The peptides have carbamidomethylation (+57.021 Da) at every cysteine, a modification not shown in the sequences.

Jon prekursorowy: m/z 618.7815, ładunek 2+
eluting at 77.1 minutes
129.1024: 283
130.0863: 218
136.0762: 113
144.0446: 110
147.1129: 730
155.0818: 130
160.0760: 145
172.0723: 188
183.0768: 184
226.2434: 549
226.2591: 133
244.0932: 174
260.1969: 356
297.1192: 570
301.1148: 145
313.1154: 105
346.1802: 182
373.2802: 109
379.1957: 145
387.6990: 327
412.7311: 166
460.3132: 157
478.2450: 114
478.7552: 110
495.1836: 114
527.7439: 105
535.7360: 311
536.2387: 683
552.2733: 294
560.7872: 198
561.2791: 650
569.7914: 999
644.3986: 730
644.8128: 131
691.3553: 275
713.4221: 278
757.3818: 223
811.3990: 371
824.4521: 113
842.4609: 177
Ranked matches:
1. [-17.0265]-QANES[+79.9663]PSSLLK [99%]
PTMs: cyclisation to pyroglutamate on the N-terminus and phosphorylation on S5
Chemical formula: C49H82N13O22P
Monoisotopic mass: 1235.5435 Da
Precursor mass error: +4.0 ppm
Share of listed intensity explained: 52%
Cleavages seen: 8 of 10
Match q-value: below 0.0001
Order not fixed by the main ion series: Q1-A2, P6-S7
Ion assignments: 147.1129: y1+, 260.1969: y2+, 373.2802: y3+, 460.3132: y4+, 644.3986: y6+, 811.3990: y7+, 527.7439: y9++, 183.0768: b2+, 297.1192: b3+, 129.1024: y1-H2O+, 130.0863: y1-NH3+, 713.4221: y7-H3PO4+, 842.4609: y8-H3PO4+, 478.7552: y9-H3PO4++, 495.1836: b5-H3PO4+, 155.0818: a2+, 569.7914: precursor-H3PO4++, 244.0932: int. NE

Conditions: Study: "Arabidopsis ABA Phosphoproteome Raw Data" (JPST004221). The sample originates from Arabidopsis thaliana. Experimental condition: strain: Col-0; genotype: wild type; material: root; treatment: abscisic acid (ABA); dose: 50 µM; time: 0 min; extract: phosphopeptide enrichment (HAMMOC). Enzymatic digestion was performed using trypsin. Instrument and fragmentation method: Q Exactive, HCD.